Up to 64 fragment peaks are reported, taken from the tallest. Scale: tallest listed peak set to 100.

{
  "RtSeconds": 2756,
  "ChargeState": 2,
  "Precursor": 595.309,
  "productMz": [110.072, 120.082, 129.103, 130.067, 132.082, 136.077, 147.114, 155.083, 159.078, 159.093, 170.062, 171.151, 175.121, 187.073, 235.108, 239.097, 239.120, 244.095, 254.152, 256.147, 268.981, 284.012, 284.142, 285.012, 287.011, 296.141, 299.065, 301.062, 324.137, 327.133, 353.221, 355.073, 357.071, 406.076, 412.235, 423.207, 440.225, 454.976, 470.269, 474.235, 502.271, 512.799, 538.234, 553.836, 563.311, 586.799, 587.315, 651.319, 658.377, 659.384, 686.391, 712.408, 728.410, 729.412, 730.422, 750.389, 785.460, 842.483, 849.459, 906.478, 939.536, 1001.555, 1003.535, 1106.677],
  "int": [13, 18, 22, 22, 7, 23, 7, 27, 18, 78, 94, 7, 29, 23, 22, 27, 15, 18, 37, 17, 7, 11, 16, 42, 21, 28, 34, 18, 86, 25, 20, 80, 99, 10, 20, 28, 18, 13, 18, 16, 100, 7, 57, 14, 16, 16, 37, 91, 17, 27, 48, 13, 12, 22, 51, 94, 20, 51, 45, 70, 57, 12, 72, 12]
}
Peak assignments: 159.09 immonium W, 175.12 y1+, 254.15 internal-PGV, 256.15 a2+, 284.14 b2+, 353.22 internal-PGVV, 470.27 y9-CH4SO++, 474.24 y4-CH4SO+, 502.27 y9++, 538.23 y4+, 563.31 precursor-CH4SO++, 586.80 precursor-NH3++, 651.32 y5+, 686.39 y6-CH4SO+, 750.39 y6+, 785.46 y7-CH4SO+, 842.48 y8-CH4SO+, 849.46 y7+, 906.48 y8+, 939.54 y9-CH4SO+, 1003.54 y9+
Top candidate: WPGVVLSM(+15.99)ER
Estimated confidence: secure
Modifications: oxidation on M8
Theoretical neutral mass: 1188.5961 Da
Share of listed intensity explained: 46%
Backbone bonds with an ion: 7 of 9
Observed mass: 1188.603 Da

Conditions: Taxonomy: Homo sapiens. The method of fragmentation was HCD.